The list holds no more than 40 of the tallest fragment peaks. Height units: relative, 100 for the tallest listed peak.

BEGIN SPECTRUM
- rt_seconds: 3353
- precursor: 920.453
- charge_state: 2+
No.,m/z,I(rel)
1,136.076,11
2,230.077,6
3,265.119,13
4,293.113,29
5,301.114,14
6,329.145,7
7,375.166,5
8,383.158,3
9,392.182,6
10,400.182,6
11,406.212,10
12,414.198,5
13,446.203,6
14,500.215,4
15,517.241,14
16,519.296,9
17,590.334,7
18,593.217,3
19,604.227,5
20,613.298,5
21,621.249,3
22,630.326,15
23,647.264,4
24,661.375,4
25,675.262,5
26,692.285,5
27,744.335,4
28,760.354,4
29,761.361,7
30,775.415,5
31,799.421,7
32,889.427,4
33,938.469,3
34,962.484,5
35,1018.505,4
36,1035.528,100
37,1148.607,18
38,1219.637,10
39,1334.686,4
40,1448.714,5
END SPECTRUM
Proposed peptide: YEVNDAIPYNAAIMQK (0.99)
Modified residues: none
Molecular formula: C82H126N20O26S
Cleavages seen: 12 of 15
Precursor neutral mass: 1838.891 Da
Order taken from the database: Y1-E2, M14-K16
Peak identities: y3 (406.212), y4 (519.296), y5 (590.334), y6 (661.375), y7 (775.415), y8 (938.469), y9 (1035.528), y10 (1148.607), y11 (1219.637), y12 (1334.686), y13 (1448.714), b2 (293.113), b3 (392.182), b5 (621.249), b6 (692.285), y9-17 (1018.505), b5-17 (604.227), b6-17 (675.262), a2 (265.119), internal-ND (230.077), internal-NDA (301.114), internal-VND (329.145), internal-PYN (375.166), internal-VNDA (400.182), internal-NDAI (414.198), internal-PYNA (446.203), internal-PYNAA (517.241), internal-PYNAAI (630.326), immonium Y (136.076)

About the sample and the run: This sample is of Maribacter sp. MAR_2009_72 origin. Enzyme used for proteolysis: trypsin. Measured on Q Exactive HF (HCD).